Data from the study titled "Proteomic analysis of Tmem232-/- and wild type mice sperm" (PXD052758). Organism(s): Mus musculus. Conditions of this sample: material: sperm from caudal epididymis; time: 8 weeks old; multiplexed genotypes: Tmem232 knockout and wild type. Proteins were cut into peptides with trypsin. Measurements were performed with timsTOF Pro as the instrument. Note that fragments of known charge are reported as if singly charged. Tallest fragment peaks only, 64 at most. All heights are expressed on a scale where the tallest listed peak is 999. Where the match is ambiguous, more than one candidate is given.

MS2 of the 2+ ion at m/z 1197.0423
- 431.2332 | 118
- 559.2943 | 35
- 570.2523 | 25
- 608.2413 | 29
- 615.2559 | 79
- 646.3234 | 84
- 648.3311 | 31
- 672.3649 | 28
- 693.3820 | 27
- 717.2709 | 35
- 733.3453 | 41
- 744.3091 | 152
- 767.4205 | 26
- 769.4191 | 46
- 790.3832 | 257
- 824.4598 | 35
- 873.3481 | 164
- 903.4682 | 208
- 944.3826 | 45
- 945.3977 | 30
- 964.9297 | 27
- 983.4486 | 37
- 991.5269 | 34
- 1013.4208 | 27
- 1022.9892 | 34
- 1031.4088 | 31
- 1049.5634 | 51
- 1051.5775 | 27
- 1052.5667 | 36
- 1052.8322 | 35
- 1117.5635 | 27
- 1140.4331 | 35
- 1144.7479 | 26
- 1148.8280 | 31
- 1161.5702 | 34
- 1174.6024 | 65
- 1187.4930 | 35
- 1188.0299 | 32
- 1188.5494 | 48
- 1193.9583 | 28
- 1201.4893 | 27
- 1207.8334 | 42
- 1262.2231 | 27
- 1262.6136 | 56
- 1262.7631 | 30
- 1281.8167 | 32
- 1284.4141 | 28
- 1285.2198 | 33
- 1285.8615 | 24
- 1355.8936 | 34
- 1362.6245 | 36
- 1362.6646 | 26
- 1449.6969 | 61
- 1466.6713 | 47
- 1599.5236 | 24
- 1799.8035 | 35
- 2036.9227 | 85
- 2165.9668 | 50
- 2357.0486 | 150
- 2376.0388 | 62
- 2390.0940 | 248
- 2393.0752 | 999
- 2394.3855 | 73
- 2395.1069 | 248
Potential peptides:
* DLEAGEEEASTSGDVLGSSQGAQR	99%
PTMs: none; Error: +3.1 ppm; Share of listed intensity explained: 53%; Bond coverage: 13 of 23; From protein: 1700080O16Rik protein (Magea14, Q9D9G4); Residues whose order the peaks leave open: D1-E6, T11-S12, D14-V15, G21-R24
Labelled peaks: y4 431.2332, y5 559.2943, y6 646.3234, y7 733.3453, y8 790.3832, y9 903.4682, y11 1117.5635, y12 1174.6024, y14 1362.6646, y15 1449.6969, b6 615.2559, b7 744.3091, b8 873.3481, b9 944.3826, b10 1031.4088, b10-H2O 1013.4208, b12-H2O 1201.4893, p-H2O 2+ 1188.0299, p 2393.0752